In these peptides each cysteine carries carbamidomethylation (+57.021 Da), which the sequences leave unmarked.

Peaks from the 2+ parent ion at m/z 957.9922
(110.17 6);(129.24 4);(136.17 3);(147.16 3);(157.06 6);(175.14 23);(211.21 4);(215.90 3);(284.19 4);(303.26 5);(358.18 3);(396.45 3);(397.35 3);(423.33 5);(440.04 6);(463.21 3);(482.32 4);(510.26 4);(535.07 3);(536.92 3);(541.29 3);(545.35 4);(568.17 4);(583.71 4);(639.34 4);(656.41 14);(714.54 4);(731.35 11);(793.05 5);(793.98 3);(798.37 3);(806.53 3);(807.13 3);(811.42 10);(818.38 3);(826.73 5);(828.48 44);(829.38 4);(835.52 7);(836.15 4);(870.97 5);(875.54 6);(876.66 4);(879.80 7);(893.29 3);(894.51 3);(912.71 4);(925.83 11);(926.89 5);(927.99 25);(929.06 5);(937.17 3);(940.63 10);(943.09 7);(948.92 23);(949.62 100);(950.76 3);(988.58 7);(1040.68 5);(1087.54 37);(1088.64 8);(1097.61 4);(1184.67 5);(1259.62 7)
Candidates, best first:
  RVASLEGDVLGSYQHGAR (99%)
Modifications: none
Molecular formula: C81H131N27O27
Calculated monoisotopic mass: 1913.9708 Da
Precursor mass error: -0.5 ppm
Share of listed intensity explained: 47%
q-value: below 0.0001
Precursor neutral mass: 1913.970 Da
Order not fixed by the main ion series: R1-E6, G7-D8, Y13-H15, G16-A17
Peaks accounted for:
175.14	y1
303.26	y3
731.35	y6
818.38	y7
875.54	y8
988.58	y9
1087.54	y10
1259.62	y12
656.41	b6
828.48	b8
1040.68	b10
1097.61	b11
157.06	y1-H2O
423.33	y4-NH3
397.35	b4-NH3
510.26	b5-NH3
639.34	b6-NH3
811.42	b8-NH3
129.24	a1
948.92	prec-H2O²⁺
110.17	Imm-H
136.17	Imm-Y
829.38	b8+i
876.66	y8+i
1088.64	y10+i

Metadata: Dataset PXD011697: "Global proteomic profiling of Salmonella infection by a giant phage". Material from Salmonella phage SPN3US was analysed. Sample details: material: cells; medium: M9CA medium with glucose. The protease used was trypsin. Spectrometer: Orbitrap Fusion Lumos. Expect fragment mass errors of up to 0.5 m/z.